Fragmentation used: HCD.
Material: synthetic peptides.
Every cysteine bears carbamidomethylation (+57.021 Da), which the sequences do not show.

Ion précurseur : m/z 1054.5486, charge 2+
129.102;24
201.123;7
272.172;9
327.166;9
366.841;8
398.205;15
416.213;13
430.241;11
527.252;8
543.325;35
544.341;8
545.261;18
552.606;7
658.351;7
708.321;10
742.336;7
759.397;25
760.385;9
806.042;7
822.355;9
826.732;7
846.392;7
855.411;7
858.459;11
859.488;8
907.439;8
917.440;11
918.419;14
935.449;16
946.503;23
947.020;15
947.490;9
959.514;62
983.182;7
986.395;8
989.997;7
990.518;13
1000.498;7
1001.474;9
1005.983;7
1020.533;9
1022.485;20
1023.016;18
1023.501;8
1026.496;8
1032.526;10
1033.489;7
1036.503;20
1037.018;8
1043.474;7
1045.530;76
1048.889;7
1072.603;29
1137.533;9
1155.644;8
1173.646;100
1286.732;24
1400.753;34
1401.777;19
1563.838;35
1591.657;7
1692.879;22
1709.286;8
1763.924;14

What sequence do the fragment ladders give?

A neutral mass of 2107.083 Da follows from the precursor at m/z 1054.5486 with charge 2+.

The y-ion series, read from the C-terminus, with a start of 19.018 (water plus a proton):
y2 272.172: +253.154 = possibly P + R
y4 430.241: +158.069 = possibly A + S, or G + T
y5 543.325: +113.084 = L/I
y6 658.351: +115.026 = D
y7 759.397: +101.046 = T
y8 858.459: +99.062 = V
y9 959.514: +101.055 = T
y10 1072.603: +113.089 = L/I
y11 1173.646: +101.043 = T
y12 1286.732: +113.086 = L/I
y14 1563.838: +277.106 = possibly N + Y
y15 1692.879: +129.041 = E
y16 1763.924: +71.045 = A
MH+ - last y ion: 344.17 = a gap of unknown composition

With a proton (1.007) as the starting point, the b ladder from the N-terminus reads:
b(n) 416.213: +415.206 = a gap of unknown composition
b(n) 545.261: +129.048 = E
b(n) 708.321: +163.060 = Y
b(n) 822.355: +114.034 = N
b(n) 935.449: +113.094 = L/I
b(n) 1036.503: +101.054 = T

These steps get as far as (344.17 Da)AEYNLTLTVTDL(158.069 Da)(253.154 Da), leaving the gaps open. L = Leu or Ile.

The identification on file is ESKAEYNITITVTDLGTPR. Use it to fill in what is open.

ESK accounts for the 344.17 gap (calc. 344.170).
GT accounts for the 158.069 gap (calc. 158.069).
PR accounts for the 253.154 gap (calc. 253.154).
Whole peptide: calculated 2107.080 Da, measured 2107.083.

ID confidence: 0.99
Ion assignments: 1173.646: y(11) | 1045.530: p-H2O++ | 959.514: y(9) | 543.325: y(5) | 1563.838: y(14) | 1072.603: y(10) | 759.397: y(7) | 1286.732: y(12) | 946.503: y(17)++ | 1692.879: y(15) | 1036.503: b(9) | 545.261: b(5) | 935.449: b(8) | 398.205: b(4)-H2O | 918.419: b(8)-NH3 | 1763.924: y(16) | 416.213: b(4) | 858.459: y(8) | 430.241: y(4) | 917.440: b(8)-H2O | 708.321: b(6) | 272.172: y(2) | 822.355: b(7) | 327.166: b(3)-H2O | 1155.644: y(11)-H2O | 527.252: b(5)-H2O | 658.351: y(6) | 201.123: internal TV